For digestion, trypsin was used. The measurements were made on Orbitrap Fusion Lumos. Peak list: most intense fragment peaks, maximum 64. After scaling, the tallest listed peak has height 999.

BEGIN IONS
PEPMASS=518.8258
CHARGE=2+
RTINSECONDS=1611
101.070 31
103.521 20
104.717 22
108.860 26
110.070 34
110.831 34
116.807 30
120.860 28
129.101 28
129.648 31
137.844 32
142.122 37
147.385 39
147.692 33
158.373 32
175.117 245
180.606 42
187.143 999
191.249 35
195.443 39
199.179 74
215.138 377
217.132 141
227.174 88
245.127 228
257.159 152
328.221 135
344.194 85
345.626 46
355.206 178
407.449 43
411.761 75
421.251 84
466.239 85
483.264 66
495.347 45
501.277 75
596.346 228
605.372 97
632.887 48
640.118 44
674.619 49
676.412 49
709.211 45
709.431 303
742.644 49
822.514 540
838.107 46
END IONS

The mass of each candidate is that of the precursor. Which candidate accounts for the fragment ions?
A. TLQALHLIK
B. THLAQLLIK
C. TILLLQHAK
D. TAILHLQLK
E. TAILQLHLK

Option: C; peptide: TILLLQHAK. Count of matched b and y ions: 3 for A, 0 for B, 8 for C, 0 for D and 0 for E.

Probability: 99%
Ions assigned:
y3 +HAK 355.206
y4 +Q 483.264
y5 +L 596.346
y6 +L 709.431
y7 +L 822.514
y7++ 411.761
b2 +TI 215.138
b3 +L 328.221
y1-H2O 129.101
y4-NH3 466.239
a2 187.143
internal IL-CO 199.179
internal IL 227.174
imm(Q) 101.070
imm(H) 110.070